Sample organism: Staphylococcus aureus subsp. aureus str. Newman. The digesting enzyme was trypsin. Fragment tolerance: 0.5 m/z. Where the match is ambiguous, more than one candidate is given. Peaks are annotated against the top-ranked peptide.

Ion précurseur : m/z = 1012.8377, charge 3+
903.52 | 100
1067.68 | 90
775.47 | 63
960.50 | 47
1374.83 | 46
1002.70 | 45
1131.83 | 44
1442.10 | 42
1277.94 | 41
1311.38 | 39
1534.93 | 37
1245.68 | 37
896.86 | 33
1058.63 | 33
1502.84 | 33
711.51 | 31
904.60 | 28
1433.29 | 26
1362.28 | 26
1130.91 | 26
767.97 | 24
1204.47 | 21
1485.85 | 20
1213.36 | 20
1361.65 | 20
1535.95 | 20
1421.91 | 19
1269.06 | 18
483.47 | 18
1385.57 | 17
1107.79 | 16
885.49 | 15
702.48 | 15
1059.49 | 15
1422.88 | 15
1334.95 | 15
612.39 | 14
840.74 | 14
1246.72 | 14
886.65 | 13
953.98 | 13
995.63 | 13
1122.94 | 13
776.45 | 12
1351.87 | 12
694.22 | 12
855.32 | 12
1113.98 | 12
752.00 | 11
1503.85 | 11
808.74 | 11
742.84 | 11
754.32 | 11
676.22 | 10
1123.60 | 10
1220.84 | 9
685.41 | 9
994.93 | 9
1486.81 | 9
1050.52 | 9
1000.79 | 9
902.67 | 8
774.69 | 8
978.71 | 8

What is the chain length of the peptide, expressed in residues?
The peptide is 26 residues long.

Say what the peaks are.
483.47 y4 | 612.39 y5 +E | 775.47 y6 +Y | 903.52 y7 +Q | 1002.70 y8 +V | 1245.68 y10 +DQ | 1374.83 y11 +E | 1502.84 y12 +Q | 752.00 y12++ | 1311.38 y22++ | 1361.65 y23++ +T | 978.71 b9 | 1107.79 b10 +E | 676.22 b12++ +NE | 1421.91 b13 +A | 711.51 b13++ | 1534.93 b14 +I | 767.97 b14++ | 896.86 b16++ +QE | 953.98 b17++ +D | 1067.68 b19++ +QV | 1131.83 b20++ +Q | 1213.36 b21++ +Y | 1277.94 b22++ +E | 1334.95 b23++ +N | 1385.57 b24++ +T | 1442.10 b25++ +L | 885.49 y7-H2O | 1485.85 y12-NH3 | 702.48 b13-H2O++ | 1058.63 b19-H2O++ | 808.74 y13++ or y20+++ | 776.45 y6 M+1 | 904.60 y7 M+1 | 1246.72 y10 M+1 | 1422.88 b13 M+1 | 1486.81 y12-NH3 M+1 | 1503.85 y12 M+1 | 1535.95 b14 M+1

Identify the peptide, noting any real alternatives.
#1 NTVTPTK[+8.0142]VEENEAIQEDQVQYENTLK[+8.0142] 0.99

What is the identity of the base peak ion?
The ion observed at m/z 903.52 is y7. It represents the last 7 residues (QYENTLK), charge 1+.

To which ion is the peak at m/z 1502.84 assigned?
The peak at m/z 1502.84 belongs to y12, i.e. the last 12 residues (QEDQVQYENTLK), charge 1+.

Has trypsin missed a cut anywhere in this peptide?
It has none.